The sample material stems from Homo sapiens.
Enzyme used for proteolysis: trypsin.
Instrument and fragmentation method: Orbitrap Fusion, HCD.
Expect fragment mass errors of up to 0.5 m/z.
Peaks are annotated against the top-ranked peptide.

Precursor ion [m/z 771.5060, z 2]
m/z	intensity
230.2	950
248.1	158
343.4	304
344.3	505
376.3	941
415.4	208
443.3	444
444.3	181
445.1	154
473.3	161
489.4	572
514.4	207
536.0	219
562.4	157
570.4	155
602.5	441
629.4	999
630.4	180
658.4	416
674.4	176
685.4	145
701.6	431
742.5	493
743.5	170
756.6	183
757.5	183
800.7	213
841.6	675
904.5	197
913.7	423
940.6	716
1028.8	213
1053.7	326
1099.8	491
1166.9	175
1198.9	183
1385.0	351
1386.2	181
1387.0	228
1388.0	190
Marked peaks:
  376.3 y1
  489.4 y2
  602.5 y3
  701.6 y4
  800.7 y5
  913.7 y6
  1028.8 y7
  1099.8 y8
  1198.9 y9
  344.3 b1
  443.3 b2
  514.4 b3
  629.4 b4
  742.5 b5
  841.6 b6
  940.6 b7
  1053.7 b8
  1166.9 b9
  415.4 a2
  444.3 b2+i
  630.4 b4+i
  743.5 b5+i
Rank 1: [TMT6plex]-NVADLVVILK[TMT6plex]
Certainty: 99%
Lower-ranked matches: n/a
Modified residues: a TMT 6/10/11-plex tag on the N-terminus and a TMT 6/10/11-plex tag on K10
Molecular formula: C66[13C]8H130N14[15N]2O18
Monoisotopic mass: 1540.9958 Da
Matched intensity: 67%
Bond coverage: 9 of 9
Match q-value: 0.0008
From protein: Interleukin enhancer-binding factor 2 (ILF2, Q12905)
Taxon: Homo sapiens
Measured neutral mass: 1540.997 Da
Termini: one end was not made by the enzyme
Stretches of unproven order: none